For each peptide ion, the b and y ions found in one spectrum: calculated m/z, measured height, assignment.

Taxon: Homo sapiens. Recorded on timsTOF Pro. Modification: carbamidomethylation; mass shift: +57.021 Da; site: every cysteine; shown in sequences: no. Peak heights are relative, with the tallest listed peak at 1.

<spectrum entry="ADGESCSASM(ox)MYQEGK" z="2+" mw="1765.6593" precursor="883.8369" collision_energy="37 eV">
<mz>1147.476 244.093 204.134 461.235 624.299 707.230 620.198 778.267 989.407 1143.375 333.177 373.135 1307.506 1434.497 1394.538 902.375 755.339</mz>
<int>1.00 0.93 0.93 0.81 0.78 0.73 0.65 0.56 0.55 0.52 0.48 0.48 0.48 0.46 0.44 0.37 0.34</int>
<annotation>"y10" "b3" "y2" "y4" "y5" "b7" "b6" "b8" "y8" "b11" "y3" "b4" "y11" "b13" "y12" "y7" "y6"</annotation>
</spectrum>

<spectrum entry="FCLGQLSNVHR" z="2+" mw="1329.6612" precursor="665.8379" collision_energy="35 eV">
<mz>910.485 308.106 612.321 478.212 725.405 606.270 853.464 1023.569 525.289 1156.557</mz>
<int>1.00 0.59 0.58 0.53 0.46 0.45 0.45 0.31 0.22 0.12</int>
<annotation>"y8" "b2" "y5" "b4" "y6" "b5" "y7" "y9" "y4" "b10"</annotation>
</spectrum>

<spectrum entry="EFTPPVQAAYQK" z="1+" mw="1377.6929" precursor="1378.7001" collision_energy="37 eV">
<mz>1001.541 708.367 799.398 1249.658 1104.536</mz>
<int>1.00 0.95 0.76 0.49 0.36</int>
<annotation>"y9" "y6" "b7" "y11" "b10"</annotation>
</spectrum>

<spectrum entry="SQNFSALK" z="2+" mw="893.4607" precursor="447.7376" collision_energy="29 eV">
<mz>260.197 635.278 418.266 565.334 807.436 679.377</mz>
<int>1.00 0.89 0.87 0.59 0.57 0.45</int>
<annotation>"y2" "b6" "y4" "y5" "y7" "y6"</annotation>
</spectrum>

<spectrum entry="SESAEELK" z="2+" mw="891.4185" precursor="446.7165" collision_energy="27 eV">
<mz>676.351 805.394 518.282 389.239 589.319 633.236 746.320 304.114</mz>
<int>1.00 0.98 0.51 0.47 0.46 0.34 0.23 0.12</int>
<annotation>"y6" "y7" "y4" "y3" "y5" "b6" "b7" "b3"</annotation>
</spectrum>

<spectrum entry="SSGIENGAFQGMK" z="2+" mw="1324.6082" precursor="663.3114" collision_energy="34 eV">
<mz>981.446 645.284 852.403 681.339 610.302 738.360</mz>
<int>1.00 0.90 0.63 0.62 0.62 0.54</int>
<annotation>"y9" "b7" "y8" "y6" "y5" "y7"</annotation>
</spectrum>

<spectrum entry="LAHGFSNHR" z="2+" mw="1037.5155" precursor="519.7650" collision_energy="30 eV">
<mz>717.343 379.209 513.253 426.221 322.187 660.321 854.402</mz>
<int>1.00 0.64 0.50 0.46 0.31 0.30 0.18</int>
<annotation>"y6" "b4" "y4" "y3" "b3" "y5" "y7"</annotation>
</spectrum>

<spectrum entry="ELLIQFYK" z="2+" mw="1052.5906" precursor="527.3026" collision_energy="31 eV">
<mz>698.387 457.245 744.429 585.303 811.471 310.176</mz>
<int>1.00 0.92 0.78 0.55 0.50 0.37</int>
<annotation>"y5" "y3" "b6" "y4" "y6" "y2"</annotation>
</spectrum>